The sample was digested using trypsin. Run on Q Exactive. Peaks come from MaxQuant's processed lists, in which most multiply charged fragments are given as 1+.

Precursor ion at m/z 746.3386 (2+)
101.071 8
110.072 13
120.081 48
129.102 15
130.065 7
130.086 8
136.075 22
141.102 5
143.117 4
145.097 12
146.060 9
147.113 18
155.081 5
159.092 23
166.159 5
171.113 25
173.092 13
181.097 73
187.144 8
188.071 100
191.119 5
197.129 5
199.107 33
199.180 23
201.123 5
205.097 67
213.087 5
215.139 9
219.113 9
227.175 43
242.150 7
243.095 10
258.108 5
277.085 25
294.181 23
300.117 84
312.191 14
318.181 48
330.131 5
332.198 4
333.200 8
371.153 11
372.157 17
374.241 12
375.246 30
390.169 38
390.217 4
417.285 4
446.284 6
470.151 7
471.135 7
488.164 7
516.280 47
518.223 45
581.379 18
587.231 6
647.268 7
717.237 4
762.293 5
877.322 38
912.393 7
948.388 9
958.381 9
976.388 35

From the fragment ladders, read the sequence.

The precursor sits at m/z 746.3386 with charge 2+, so the neutral mass is 1490.663 Da.

y series | from C-terminus | start H2O + H+ (19.018):
y1 205.097: +186.079 = W
y2 318.181: +113.084 = L/I
y4 516.280: +198.099 = a gap that could be P + T
Remainder from the last y ion to MH+: 975.39 = an unresolved gap

Beginning at a proton (1.007), read the b ions from the N-terminus:
b2 277.085: +276.078 = a gap that could be E + M(+15.99)
b3 390.169: +113.084 = L/I
b4 518.223: +128.054 = Q
b5 647.268: +129.045 = E
b6 762.293: +115.025 = D
b7 877.322: +115.029 = D
b8 976.388: +99.066 = V

What the steps support is [gap 276.078]LQEDDV[gap 198.099]LW; they leave the rest open. Any L could be I.

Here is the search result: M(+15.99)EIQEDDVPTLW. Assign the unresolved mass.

276.078 = M(+15.99)E (calculated 276.078)
198.099 = PT (calculated 198.100)
Calculated mass 1490.660 Da; observed 1490.663 Da.

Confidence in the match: 0.99
Peak assignments: [(205.097, "y1"), (318.181, "y2"), (516.280, "y4"), (518.223, "b4"), (390.169, "b3"), (877.322, "b7"), (976.388, "b8"), (277.085, "b2"), (159.092, "imm(W)"), (294.181, "int(PTL-18)"), (372.157, "b3-18"), (312.191, "int(PTL)"), (958.381, "b8-18"), (101.071, "imm(Q)"), (647.268, "b5"), (912.393, "b8-64"), (488.164, "int(QEDD)"), (762.293, "b6"), (330.131, "int(DDV)"), (213.087, "b2-64")]